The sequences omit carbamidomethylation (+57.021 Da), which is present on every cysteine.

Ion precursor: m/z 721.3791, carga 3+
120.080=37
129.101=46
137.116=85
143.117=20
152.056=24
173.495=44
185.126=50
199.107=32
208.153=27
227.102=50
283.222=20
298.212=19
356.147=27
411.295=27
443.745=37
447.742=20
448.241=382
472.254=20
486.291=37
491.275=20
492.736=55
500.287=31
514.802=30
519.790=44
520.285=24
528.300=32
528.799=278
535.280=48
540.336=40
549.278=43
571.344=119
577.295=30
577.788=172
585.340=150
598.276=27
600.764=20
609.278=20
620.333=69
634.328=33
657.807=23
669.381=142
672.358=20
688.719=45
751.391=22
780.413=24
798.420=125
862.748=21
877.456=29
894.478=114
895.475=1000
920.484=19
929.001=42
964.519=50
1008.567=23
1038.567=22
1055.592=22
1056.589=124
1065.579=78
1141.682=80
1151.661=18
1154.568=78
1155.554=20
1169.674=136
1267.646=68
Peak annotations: 185.126 is y1, 199.107 is internal-PE-28, 208.153 is b2, 227.102 is internal-PE, 298.212 is y2, 356.147 is internal-PEE, 411.295 is y3, 443.745 is b8-98^2, 448.241 is y7^2, 492.736 is b8^2, 500.287 is b9-98^2, 528.799 is b10-98^2, 540.336 is y4, 549.278 is b9^2, 577.788 is b10^2, 585.340 is b11-98^2, 598.276 is internal-PEEEL, 634.328 is b11^2, 669.381 is y5, 688.719 is precursor-98^3, 780.413 is y6-18, 798.420 is y6, 877.456 is y7-18, 894.478 is y15^2, 895.475 is y7, 929.001 is y16-98^2, 964.519 is y17-98^2, 1008.567 is y8, 1056.589 is b10-98, 1065.579 is y9, 1154.568 is b10, 1155.554 is b10 13C, 1169.674 is b11-98, 1267.646 is b11
Peptide: K[Label:13C(6)15N(2)]AS[Phospho]SR[Label:13C(6)15N(4)]LENLGIPEEELLR[Label:13C(6)15N(4)]
Reliability: moderate
Close rivals: K[Label:13C(6)15N(2)]ASS[Phospho]R[Label:13C(6)15N(4)]LENLGIPEEELLR[Label:13C(6)15N(4)] (very low)
Organism: Homo sapiens
Neutral mass: 2161.115 Da

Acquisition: The specimen is from Homo sapiens. These spectra were measured on Orbitrap Fusion.